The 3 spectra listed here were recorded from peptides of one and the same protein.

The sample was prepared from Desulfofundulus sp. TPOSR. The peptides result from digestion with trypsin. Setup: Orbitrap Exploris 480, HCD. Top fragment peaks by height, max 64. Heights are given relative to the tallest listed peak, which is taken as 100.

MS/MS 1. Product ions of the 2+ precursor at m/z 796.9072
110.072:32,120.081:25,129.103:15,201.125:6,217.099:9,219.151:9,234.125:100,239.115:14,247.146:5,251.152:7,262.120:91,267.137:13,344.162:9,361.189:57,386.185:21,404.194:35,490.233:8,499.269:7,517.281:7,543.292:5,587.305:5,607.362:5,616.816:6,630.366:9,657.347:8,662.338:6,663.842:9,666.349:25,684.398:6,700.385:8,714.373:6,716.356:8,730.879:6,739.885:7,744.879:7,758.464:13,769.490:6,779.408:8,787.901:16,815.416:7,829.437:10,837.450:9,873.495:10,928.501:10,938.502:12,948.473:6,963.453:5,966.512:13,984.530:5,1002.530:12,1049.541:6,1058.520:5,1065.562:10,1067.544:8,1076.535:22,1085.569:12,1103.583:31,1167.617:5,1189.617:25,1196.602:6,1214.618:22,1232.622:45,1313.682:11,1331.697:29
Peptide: NFVETEDKLIHTF
Match probability: 0.99
Explained peaks:
267.137 y2
404.194 y3
517.281 y4
630.366 y5
758.464 y6
873.495 y7
1002.530 y8
1103.583 y9
1232.622 y10
616.816 y10^2+
1331.697 y11
666.349 y11^2+
739.885 y12^2+
262.120 b2
361.189 b3
490.233 b4
963.453 b8
1076.535 b9
1189.617 b10
663.842 b11^2+
714.373 b12^2+
386.185 y3-H2O
499.269 y4-H2O
984.530 y8-H2O
1085.569 y9-H2O
543.292 y9-H2O^2+
1214.618 y10-H2O
1313.682 y11-H2O
657.347 y11-H2O^2+
730.879 y12-H2O^2+
344.162 b3-NH3
1058.520 b9-H2O
234.125 a2
787.901 p-H2O^2+
219.151 int FV-CO
239.115 int HT
247.146 int FV
251.152 int IH
110.072 immonium H
120.081 immonium F

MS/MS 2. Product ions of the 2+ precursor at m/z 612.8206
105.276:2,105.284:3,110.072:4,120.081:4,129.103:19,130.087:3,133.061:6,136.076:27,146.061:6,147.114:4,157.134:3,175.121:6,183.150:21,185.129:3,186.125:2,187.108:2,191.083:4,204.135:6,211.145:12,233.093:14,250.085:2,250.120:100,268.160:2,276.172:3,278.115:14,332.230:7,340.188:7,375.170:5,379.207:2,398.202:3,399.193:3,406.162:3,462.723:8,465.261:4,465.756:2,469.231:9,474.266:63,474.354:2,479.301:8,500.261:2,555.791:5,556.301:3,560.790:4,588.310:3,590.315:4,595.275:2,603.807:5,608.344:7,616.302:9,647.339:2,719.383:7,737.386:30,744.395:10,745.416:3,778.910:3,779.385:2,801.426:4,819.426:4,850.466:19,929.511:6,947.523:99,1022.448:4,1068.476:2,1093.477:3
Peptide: NYPIEEFKGK
Match probability: 0.99
Explained peaks:
147.114 y1
204.135 y2
332.230 y3
479.301 y4
608.344 y5
737.386 y6
850.466 y7
947.523 y8
474.266 y8^2+
555.791 y9^2+
278.115 b2
375.170 b3
129.103 y1-H2O
130.087 y1-NH3
186.125 y2-H2O
187.108 y2-NH3
719.383 y6-H2O
929.511 y8-H2O
465.261 y8-H2O^2+
465.756 y8-NH3^2+
250.120 a2
603.807 p-H2O^2+
183.150 int PI-CO
211.145 int PI
276.172 int FK
340.188 int PIE
406.162 int EEF
469.231 int PIEE
616.302 int PIEEF
744.395 int PIEEFK
120.081 immonium F
136.076 immonium Y

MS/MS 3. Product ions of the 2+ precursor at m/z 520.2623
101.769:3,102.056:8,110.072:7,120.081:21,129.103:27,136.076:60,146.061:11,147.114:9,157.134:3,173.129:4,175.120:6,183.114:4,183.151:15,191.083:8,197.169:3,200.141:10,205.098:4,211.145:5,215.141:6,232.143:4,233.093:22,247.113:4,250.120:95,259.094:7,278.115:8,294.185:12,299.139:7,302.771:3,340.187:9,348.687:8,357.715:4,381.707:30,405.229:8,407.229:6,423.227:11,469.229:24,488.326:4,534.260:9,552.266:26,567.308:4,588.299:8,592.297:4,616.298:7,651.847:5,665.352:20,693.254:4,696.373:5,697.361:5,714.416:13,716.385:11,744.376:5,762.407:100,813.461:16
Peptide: NYPIEEFK
Match probability: 0.99
Explained peaks:
147.114 y1
294.185 y2
423.227 y3
552.266 y4
665.352 y5
762.407 y6
381.707 y6^2+
278.115 b2
129.103 y1-H2O
534.260 y4-H2O
250.120 a2
183.151 int PI-CO
211.145 int PI
259.094 int EE
340.187 int PIE
469.229 int PIEE
616.298 int PIEEF
102.056 immonium E
120.081 immonium F
136.076 immonium Y

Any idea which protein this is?
NAD(P)H-flavin reductase (SAMN02745219_00969, A0A1M6DM10, Desulfofundulus thermosubterraneus).

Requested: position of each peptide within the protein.
NFVETEDKLIHTF (15-27), NYPIEEFK (104-111), NYPIEEFKGK (104-113).

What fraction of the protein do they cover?
The peptides include 23 of the 279 residues of the protein (8%).